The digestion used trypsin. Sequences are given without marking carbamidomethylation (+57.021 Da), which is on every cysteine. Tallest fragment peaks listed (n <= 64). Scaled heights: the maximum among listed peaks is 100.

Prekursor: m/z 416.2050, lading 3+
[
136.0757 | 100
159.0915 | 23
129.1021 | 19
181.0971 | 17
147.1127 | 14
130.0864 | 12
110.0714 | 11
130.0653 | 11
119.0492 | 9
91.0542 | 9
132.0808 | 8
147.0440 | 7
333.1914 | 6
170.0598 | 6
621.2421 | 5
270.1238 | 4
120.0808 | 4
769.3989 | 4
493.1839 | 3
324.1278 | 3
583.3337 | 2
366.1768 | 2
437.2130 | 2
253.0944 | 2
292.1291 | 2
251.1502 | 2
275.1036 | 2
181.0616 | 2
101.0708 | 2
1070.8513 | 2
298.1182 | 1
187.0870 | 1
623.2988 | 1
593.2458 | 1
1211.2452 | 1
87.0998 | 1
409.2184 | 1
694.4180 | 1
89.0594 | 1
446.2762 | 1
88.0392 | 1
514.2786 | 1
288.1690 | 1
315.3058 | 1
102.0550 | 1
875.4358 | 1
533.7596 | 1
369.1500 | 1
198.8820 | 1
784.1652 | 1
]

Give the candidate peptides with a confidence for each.
1. YQWADHLWK (almost certain, 99%)

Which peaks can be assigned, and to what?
[(88.0392, "immonium D"), (101.0708, "immonium Q"), (110.0714, "immonium H"), (129.1021, "y1-H2O"), (130.0864, "y1-NH3"), (136.0757, "immonium Y"), (147.1127, "y1"), (159.0915, "immonium W"), (251.1502, "int HL"), (253.0944, "int DH"), (275.1036, "b2-NH3"), (292.1291, "b2"), (324.1278, "int ADH"), (333.1914, "y2"), (366.1768, "int DHL"), (437.2130, "int ADHL"), (446.2762, "y3"), (533.7596, "y8-NH3(2+)"), (583.3337, "y4"), (769.3989, "y6")]

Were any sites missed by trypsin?
None were missed.

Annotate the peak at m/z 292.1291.
That's b2 at m/z 292.1291, in other words the first 2 residues (YQ), charge 1+.